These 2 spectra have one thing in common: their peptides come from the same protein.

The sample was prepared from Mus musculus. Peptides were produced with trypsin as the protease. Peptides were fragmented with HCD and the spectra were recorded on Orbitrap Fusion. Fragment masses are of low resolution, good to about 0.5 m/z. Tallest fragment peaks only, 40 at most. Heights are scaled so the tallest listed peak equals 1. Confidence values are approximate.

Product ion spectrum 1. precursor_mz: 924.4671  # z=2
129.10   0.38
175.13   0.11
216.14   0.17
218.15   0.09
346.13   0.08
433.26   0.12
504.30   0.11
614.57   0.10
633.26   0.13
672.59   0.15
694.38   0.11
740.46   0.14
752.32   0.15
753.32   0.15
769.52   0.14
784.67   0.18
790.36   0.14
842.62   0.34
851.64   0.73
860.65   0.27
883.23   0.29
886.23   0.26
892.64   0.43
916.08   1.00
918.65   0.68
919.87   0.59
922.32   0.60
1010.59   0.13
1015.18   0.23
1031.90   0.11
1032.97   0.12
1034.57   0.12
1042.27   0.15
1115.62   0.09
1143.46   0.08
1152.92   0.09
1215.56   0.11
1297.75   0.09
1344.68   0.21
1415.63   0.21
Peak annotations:
* 218.15 = y2 +AK
* 346.13 = y3 +K
* 433.26 = y4 +S
* 504.30 = y5 +A
* 633.26 = y6 +E
* 753.32 = y13 2+
* 740.46 = b6
* 1215.56 = b10
* 1344.68 = b11 +E
* 1415.63 = b12 +A
* 129.10 = y1-H2O
* 842.62 = b15-H2O 2+
* 851.64 = b15 2+ or b7-NH3
Best hit: TLQQLRQDCEEASKAK [confident]

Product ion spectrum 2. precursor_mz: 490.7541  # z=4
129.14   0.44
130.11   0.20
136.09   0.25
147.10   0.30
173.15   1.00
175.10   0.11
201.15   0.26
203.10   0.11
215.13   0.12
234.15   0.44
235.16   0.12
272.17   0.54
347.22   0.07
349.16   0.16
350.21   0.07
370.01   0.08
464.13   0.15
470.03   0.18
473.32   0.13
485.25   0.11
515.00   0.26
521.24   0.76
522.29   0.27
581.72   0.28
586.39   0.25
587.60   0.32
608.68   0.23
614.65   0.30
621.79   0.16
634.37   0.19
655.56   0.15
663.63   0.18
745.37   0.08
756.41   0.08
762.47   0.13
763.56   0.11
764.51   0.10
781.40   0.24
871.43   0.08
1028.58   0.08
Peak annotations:
* 147.10 = y1 +K
* 234.15 = y2 +S
* 349.16 = y3 +D
* 175.10 = y3 2+
* 464.13 = y4 +D
* 521.24 = y5 +G
* 634.37 = y6 +I
* 762.47 = y7 +Q
* 587.60 = y15 3+
* 201.15 = b2 +TV
* 129.14 = y1-H2O
* 871.43 = y15-H2O 2+
* 173.15 = a2
* 745.37 = y7-NH3 or y13 2+
* 522.29 = y5 M+1
Best hit: TVDRLNKELEQIGDDSK [confident]

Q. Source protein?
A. Cingulin (Cgn, P59242).

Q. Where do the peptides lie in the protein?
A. TLQQLRQDCEEASKAK (677-692), TVDRLNKELEQIGDDSK (838-854).

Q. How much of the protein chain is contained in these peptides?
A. The coverage comes to 33 of 1191 residues, or 3%.